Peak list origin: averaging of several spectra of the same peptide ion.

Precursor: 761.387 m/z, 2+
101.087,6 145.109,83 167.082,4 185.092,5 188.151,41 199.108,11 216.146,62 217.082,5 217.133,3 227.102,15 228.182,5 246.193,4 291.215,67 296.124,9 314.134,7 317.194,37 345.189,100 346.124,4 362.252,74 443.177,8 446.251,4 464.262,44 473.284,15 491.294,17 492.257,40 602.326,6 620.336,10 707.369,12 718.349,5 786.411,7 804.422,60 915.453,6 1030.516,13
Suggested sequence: (+144.10)-AEFPEPSEEAK(+144.10) (confident)
Elemental formula: C62[13C]6H104N14[15N]2O23
Monoisotopic mass: 1520.7602 Da
Bonds covered: 9 of 10
Species: Arabidopsis thaliana
Explained peaks:
- 145.109: tag ion
- 167.082: internal PS-18
- 185.092: internal PS
- 188.151: a1
- 199.108: internal PE-28
- 216.146: b1
- 217.082: internal SE
- 227.102: internal PE
- 291.215: y1
- 296.124: internal EPS-18
- 314.134: internal EPS
- 317.194: a2
- 345.189: b2
- 346.124: internal SEE
- 362.252: y2
- 443.177: internal EPSE
- 464.262: a3
- 473.284: y3-18
- 491.294: y3
- 492.257: b3
- 602.326: y4-18
- 620.336: y4
- 707.369: y5
- 718.349: b5
- 786.411: y6-18
- 804.422: y6
- 915.453: y7-18
- 1030.516: y8

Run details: In terms of species, the sample is from Arabidopsis thaliana. Fragmentation type: HCD.